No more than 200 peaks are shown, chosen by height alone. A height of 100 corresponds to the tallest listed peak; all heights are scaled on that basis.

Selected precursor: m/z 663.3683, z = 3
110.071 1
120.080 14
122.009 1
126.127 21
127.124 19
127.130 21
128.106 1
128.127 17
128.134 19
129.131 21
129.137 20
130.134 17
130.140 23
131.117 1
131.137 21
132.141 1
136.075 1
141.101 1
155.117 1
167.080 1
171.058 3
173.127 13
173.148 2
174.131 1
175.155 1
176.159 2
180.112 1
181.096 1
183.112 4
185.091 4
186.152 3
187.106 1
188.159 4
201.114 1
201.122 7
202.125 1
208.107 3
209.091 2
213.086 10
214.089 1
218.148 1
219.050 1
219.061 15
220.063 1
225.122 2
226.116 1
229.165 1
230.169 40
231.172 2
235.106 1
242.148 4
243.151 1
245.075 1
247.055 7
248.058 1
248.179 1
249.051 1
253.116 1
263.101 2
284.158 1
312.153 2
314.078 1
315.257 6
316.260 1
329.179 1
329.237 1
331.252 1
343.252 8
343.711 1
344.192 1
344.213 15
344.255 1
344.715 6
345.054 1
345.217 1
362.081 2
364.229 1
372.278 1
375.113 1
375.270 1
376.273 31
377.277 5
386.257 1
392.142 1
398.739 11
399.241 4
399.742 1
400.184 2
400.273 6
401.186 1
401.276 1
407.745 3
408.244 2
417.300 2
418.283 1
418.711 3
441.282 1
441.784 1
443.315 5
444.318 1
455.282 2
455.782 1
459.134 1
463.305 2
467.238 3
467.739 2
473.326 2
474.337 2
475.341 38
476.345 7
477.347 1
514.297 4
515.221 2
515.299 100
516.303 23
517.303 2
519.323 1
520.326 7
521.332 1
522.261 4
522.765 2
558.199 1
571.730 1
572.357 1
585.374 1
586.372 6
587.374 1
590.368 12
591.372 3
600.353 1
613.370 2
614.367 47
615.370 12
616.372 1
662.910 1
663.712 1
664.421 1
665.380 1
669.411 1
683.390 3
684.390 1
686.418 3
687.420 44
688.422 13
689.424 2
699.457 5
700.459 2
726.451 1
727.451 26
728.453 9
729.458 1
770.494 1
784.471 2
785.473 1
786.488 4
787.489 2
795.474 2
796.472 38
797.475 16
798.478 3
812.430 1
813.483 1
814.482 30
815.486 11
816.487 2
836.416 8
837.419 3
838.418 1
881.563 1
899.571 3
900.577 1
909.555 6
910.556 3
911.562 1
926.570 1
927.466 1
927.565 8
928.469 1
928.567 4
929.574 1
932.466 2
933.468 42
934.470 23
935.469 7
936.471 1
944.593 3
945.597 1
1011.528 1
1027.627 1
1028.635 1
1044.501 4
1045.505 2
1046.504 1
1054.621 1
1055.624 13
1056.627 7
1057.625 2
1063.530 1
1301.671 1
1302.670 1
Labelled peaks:
y1 +K(+229.16) 376.273
y2 +V 475.341
y3 +D 590.368
y4 +P 687.420
y4 2+ 344.213
y5 +C(+45.99) 836.416
y5 2+ 418.711
y6 +P 933.468
y6 2+ 467.238
b1 +(+229.16)-L 343.252
b2 +G 400.273
b3 +D 515.299
b4 +V 614.367
b5 +I 727.451
b6 +S 814.482
b7 +I 927.565
b8 +Q 1055.624
b10 +PC(+45.99) 1301.671
y3-H2O 572.357
y4-H2O 669.411
y7-NH3 1044.501
y7-H2O 2+ 522.261
b6-H2O 796.472
b7-H2O 909.555
a1 315.257
a2 372.278
a4 586.372
a5 699.457
a6 786.488
a7 899.571
a8 1027.627
int IS-CO 173.127
int IS-H2O 183.112
int PD-CO 185.091
int IS 201.122
int PD 213.086
int PC(+45.99)-CO 219.061
int QP 226.116
int IQ 242.148
int PC(+45.99) 247.055
int PDV 312.153
int SIQ 329.179
int C(+45.99)PD 362.081
int QPC(+45.99) 375.113
int PC(+45.99)PD 459.134
int PC(+45.99)PDV 558.199
cleaved tag 230.169
reporter ion 126.127
reporter ion 127.124
reporter ion 127.130
reporter ion 128.127
reporter ion 128.134
reporter ion 129.131
reporter ion 129.137
reporter ion 130.134
reporter ion 130.140
reporter ion 131.137
reporter ion iso1 132.141
int IS-CO iso1 174.131
int IS iso1 202.125
int PD iso1 214.089
int PC(+45.99)-CO iso1 220.063
cleaved tag iso1 231.172
int IQ iso1 243.151
int PC(+45.99) iso1 248.058
a1 iso1 316.260
y4 2+ iso1 344.715
y4 2+ iso2 345.217
y1 iso1 377.277
b2 iso1 401.276
y6 2+ iso1 467.739
y2 iso1 476.345
y2 iso2 477.347
b3 iso1 516.303
b3 iso2 517.303
y7-H2O 2+ iso1 522.765
a4 iso1 587.374
y3 iso1 591.372
b4 iso1 615.370
b4 iso2 616.372
y4 iso1 688.422
y4 iso2 689.424
a5 iso1 700.459
b5 iso1 728.453
b5 iso2 729.458
a6 iso1 787.489
b6-H2O iso1 797.475
b6-H2O iso2 798.478
b6 iso1 815.486
b6 iso2 816.487
y5 iso1 837.419
y5 iso2 838.418
a7 iso1 900.577
b7-H2O iso1 910.556
b7-H2O iso2 911.562
b7 iso1 928.567
b7 iso2 929.574
y6 iso1 934.470
y6 iso2 935.469
y6 iso3 936.471
a8 iso1 1028.635
y7-NH3 iso1 1045.505
y7-NH3 iso2 1046.504
b8 iso1 1056.627
b8 iso2 1057.625
b10 iso1 1302.670
First choice: (+229.16)-LGDVISIQPC(+45.99)PDVK(+229.16)
Reliability: confident, 99%
Could also be: none
Mods: a TMT 6/10/11-plex tag on the N-terminus, methylthio (MMTS) blocking on C10 and a TMT 6/10/11-plex tag on K14
Precursor error: -2.9 ppm
Matched intensity: 87%
Backbone bonds with an ion: 13 of 13
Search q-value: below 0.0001
Neutral mass: 1987.083 Da
Order not shown by the fragments: none

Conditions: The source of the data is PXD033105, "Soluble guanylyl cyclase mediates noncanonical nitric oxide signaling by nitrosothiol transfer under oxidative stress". Species in the dataset: Mus musculus and Rattus norvegicus. Peptides were generated by digestion with trypsin. Spectra were acquired on Q Exactive HF.